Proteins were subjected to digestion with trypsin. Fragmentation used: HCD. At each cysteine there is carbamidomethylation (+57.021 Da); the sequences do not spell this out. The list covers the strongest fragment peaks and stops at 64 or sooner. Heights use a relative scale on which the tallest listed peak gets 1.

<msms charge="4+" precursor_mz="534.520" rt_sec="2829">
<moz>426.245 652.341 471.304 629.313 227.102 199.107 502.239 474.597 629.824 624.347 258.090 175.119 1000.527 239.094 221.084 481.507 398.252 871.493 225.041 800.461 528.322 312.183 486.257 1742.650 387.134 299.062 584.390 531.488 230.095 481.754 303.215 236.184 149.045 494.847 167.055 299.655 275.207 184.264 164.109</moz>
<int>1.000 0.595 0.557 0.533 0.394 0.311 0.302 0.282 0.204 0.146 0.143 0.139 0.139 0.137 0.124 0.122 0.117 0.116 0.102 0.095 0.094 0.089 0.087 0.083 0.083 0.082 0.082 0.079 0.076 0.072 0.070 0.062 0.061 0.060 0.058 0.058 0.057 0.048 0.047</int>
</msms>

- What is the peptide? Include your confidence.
  RTPAPEPEPCEASELPAKR
How sure: 99%
Other possibilities: n/a

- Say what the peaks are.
  - 175.119: y1
- 199.107: int(TP)
- 227.102: int(PE)
- 230.095: int(PC-CO)
- 258.090: int(PC)
- 303.215: y2
- 387.134: int(EPC)
- 398.252: a4
- 426.245: b4
- 471.304: y4
- 584.390: y5
- 624.347: a6
- 629.313: y11 2+
- 652.341: b6
- 800.461: y7
- 871.493: y8
- 1000.527: y9

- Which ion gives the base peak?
  Ion: b4. m/z: 426.245. Corresponds to the first 4 residues (RTPA), charge 1+.